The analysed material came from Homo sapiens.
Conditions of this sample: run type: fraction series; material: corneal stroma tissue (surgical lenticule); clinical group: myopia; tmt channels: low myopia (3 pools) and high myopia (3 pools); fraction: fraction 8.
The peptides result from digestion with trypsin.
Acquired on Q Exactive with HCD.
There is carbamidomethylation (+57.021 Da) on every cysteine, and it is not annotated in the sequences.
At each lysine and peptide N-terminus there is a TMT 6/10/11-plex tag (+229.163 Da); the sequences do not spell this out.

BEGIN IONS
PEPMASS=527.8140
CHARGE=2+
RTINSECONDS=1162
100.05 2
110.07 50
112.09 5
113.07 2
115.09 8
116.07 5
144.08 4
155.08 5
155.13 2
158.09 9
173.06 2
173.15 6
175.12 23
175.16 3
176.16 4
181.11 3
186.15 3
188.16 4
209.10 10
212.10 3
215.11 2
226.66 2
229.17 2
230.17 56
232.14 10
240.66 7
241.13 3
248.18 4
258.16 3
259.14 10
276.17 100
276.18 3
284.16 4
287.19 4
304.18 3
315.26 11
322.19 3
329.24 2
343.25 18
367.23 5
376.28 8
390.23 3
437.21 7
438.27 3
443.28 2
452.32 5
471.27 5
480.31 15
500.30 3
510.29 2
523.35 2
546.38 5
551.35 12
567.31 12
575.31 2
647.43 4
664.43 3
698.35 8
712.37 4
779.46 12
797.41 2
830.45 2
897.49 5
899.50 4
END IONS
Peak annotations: imm(H) 110.07, imm(R-NH3) 112.09, y1-NH3 158.09, y1 175.12, int(HA-CO) 181.11, int(HA) 209.10, intact tag 230.17, y2-H2O 258.16, y2-NH3 259.14, y2 276.17, a1 315.26, int(HAL) 322.19, b1 343.25, b5(2+) 390.23, int(HALD) 437.21, a2 452.32, b2 480.31, a3 523.35, b3 551.35, y5 575.31, b4 664.43, y6 712.37, b5 779.46
Interpretation: LHALDTR (98%)
Chemical formula: C43[13C]4H80N13[15N]O13
Theoretical neutral mass: 1053.6134 Da
Precursor error: +0.1 ppm
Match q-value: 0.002
From protein: C-type lectin domain family 11 member A (CLEC11A, Q9Y240)
Protein's organism: Homo sapiens
Measured neutral mass: 1053.613 Da